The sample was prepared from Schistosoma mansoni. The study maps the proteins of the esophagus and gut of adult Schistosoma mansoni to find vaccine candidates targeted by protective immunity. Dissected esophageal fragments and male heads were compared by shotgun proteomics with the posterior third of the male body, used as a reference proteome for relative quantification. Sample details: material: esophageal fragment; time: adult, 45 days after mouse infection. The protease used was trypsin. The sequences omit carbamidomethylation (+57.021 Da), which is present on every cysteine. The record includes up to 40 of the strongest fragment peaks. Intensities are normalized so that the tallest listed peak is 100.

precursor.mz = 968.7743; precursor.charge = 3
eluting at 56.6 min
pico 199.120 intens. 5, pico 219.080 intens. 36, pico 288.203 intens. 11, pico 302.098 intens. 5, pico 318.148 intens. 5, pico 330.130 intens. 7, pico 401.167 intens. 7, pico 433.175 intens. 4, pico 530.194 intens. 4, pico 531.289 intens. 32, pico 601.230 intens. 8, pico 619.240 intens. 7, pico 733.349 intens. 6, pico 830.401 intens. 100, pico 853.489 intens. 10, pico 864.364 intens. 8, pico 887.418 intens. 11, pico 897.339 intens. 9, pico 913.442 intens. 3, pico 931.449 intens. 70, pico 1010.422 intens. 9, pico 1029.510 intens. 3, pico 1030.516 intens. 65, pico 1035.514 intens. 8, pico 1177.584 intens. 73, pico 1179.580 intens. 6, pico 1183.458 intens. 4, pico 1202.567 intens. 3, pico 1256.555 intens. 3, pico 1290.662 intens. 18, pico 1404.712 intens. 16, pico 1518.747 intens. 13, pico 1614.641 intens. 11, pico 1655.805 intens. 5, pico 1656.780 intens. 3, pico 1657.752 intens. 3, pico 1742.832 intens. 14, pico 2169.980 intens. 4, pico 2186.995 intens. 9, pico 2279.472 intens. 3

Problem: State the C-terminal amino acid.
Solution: Arginine, written R.

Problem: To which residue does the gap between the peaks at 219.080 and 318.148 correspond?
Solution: Measured gap 99.068 versus residue mass 99.068: a match to valine (V).

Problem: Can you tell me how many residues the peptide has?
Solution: Length: 25 residues.

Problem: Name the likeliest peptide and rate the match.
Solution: SMVDDAVFCHSHNNLFVTPSDNELR
Estimated probability: 99%

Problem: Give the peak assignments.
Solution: 219.080 [b2], 288.203 [y2], 302.098 [internal-DDA], 318.148 [b3], 330.130 [internal-VDD], 401.167 [internal-VDDA], 433.175 [b4], 530.194 [b5-H2O], 531.289 [y4], 601.230 [b6-H2O], 619.240 [b6], 733.349 [y6], 830.401 [y7], 864.364 [b15 2+], 913.442 [y8-H2O], 931.449 [y8], 1030.516 [y9], 1177.584 [y10], 1290.662 [y11], 1404.712 [y12], 1518.747 [y13], 1614.641 [b14], 1655.805 [y14], 1742.832 [y15], 2169.980 [y18-NH3], 2186.995 [y18]

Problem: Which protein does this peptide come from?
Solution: Probable protein disulfide-isomerase ER-60 (P38658), residues 169 to 193; the same sequence is also encoded elsewhere (other genes: 1).

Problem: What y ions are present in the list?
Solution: y2, y4, y6, y7, y8, y9, y10, y11, y12, y13, y14, y15 and y18.

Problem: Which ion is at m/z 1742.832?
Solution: At m/z 1742.832: y15, corresponding to the last 15 residues (SHNNLFVTPSDNELR), charge 1+.

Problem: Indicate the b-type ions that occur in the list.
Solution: b2, b3, b4, b6, b14 and b15.